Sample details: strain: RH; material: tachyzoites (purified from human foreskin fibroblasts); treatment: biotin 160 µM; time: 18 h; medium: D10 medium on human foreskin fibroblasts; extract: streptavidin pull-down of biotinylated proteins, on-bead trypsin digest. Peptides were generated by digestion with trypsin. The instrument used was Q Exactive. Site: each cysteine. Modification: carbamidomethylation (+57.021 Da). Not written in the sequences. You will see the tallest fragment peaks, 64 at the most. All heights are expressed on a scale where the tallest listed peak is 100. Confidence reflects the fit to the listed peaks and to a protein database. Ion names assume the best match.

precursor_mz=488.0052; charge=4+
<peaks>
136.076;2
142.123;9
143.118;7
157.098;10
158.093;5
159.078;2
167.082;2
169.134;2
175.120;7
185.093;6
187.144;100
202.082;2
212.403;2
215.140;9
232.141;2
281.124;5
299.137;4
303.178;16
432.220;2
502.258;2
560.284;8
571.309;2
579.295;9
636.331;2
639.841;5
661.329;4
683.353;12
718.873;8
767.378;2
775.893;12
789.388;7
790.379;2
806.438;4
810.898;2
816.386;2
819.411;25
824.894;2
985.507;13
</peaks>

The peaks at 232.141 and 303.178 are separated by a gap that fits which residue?
gap=71.037; residue=alanine (A); residue mass=71.037

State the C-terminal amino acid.
Arginine [R].

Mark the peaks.
175.120 -> y1 | 232.141 -> y2 | 303.178 -> y3 | 432.220 -> y4 | 560.284 -> y6 | 661.329 -> y7 | 789.388 -> y9 | 985.507 -> y11 | 571.309 -> y12++ | 639.841 -> y13++ | 683.353 -> y14++ | 718.873 -> y15++ | 775.893 -> y16++ | 819.411 -> y17++ | 215.140 -> b2 | 158.093 -> y1-NH3 | 767.378 -> y16-NH3++ | 810.898 -> y17-NH3++ | 790.379 -> b8-H2O | 636.331 -> b13-NH3++ | 187.144 -> a2 | 157.098 -> int(VG) | 159.078 -> int(AS) | 167.082 -> int(PS-H2O) | 185.093 -> int(PS) | 202.082 -> int(SN) | 281.124 -> int(PSN-H2O) | 299.137 -> int(PSN)

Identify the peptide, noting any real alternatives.
TIPSNASHRPVGATAGEAGR [very strong]

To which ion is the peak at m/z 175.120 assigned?
The annotation at m/z 175.120 is y1, which stands for the last residue (R), charge 1+.

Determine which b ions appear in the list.
b2.

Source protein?
Clathrin coat assembly protein, putative (BN1205_040890, B9QKM4), residues 210 to 229.